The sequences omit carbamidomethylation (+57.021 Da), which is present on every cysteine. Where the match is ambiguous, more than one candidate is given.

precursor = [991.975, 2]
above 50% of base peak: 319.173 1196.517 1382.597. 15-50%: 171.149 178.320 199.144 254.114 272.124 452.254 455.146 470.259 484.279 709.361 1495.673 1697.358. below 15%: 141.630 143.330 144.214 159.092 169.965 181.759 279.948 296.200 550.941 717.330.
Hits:
1. VVSTTLWGEDADKFDGSR, very likely
PTMs: none | Chemical formula: C86H131N23O31 | Monoisotopic mass: 1981.9381 Da | Share of listed intensity explained: 61% | Backbone bonds with an ion: 6 of 17 | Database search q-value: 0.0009 | Order not fixed by the main ion series: S3-T5, G8-D12, K13-D15, G16-R18
Explained peaks:
319.173: y3
1196.517: y11
1382.597: y12
199.144: b2
171.149: a2
709.361: y6
1495.673: y13
470.259: b5-H2O
159.092: W immonium

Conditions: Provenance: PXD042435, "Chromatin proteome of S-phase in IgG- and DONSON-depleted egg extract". The sample was obtained from Xenopus laevis. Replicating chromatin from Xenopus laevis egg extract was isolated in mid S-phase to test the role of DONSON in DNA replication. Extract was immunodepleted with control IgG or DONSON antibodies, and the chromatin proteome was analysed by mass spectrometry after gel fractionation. Sample details: material: egg extract replicating chromatin; fraction: band 08. Enzymatic digestion was performed using trypsin. MS instrument: Orbitrap Fusion Lumos.